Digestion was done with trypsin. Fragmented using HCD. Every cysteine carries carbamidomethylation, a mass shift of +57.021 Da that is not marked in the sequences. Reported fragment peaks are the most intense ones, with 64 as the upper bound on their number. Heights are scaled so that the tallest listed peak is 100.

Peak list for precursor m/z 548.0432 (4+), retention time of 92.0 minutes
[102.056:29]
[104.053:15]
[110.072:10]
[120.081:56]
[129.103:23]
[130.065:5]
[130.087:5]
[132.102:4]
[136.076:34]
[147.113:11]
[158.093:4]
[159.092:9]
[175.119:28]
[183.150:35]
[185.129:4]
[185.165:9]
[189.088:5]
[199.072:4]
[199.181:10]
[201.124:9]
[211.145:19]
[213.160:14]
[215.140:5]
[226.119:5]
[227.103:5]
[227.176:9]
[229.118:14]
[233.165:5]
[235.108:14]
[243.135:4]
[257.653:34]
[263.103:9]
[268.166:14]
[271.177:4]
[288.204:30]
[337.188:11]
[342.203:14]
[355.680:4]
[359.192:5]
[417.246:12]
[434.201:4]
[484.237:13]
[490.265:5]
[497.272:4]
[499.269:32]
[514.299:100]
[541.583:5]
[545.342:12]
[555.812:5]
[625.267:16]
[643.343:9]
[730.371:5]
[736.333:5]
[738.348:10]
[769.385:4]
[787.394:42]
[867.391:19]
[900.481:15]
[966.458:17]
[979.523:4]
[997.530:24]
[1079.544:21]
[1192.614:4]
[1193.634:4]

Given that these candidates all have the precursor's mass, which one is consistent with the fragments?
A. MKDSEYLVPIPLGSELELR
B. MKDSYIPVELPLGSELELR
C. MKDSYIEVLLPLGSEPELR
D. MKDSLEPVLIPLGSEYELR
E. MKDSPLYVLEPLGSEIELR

Option C.

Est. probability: 99%
Interpreted peaks: 514.299 = y4+, 787.394 = y7+, 183.150 = internal LP-CO, 257.653 = y4++, 136.076 = imm. Y, 499.269 = y9++, 288.204 = y2+, 102.056 = imm. E, 175.119 = y1+, 997.530 = y9+, 1079.544 = b9+, 867.391 = b7+, 211.145 = internal LP, 966.458 = b8+, 625.267 = b5+, 900.481 = y8+, 104.053 = imm. M, 229.118 = internal EV, 213.160 = internal VL, 342.203 = internal IEV, 268.166 = internal PLG, 484.237 = internal PLGSE, 417.246 = y3+, 738.348 = b6+, 199.181 = internal LL-CO, 643.343 = y5+, 201.124 = internal EV-CO, 227.176 = internal LL, 185.165 = internal VL-CO, 227.103 = internal EP, 215.140 = internal IE-CO, 730.371 = y6+, 490.265 = y9-H2O++, 555.812 = y10++, 979.523 = y9-H2O+, 158.093 = y1-NH3+, 497.272 = y4-NH3+, 271.177 = y2-NH3+, 243.135 = internal IE, 1192.614 = b10+, 769.385 = y7-H2O+, 434.201 = b7++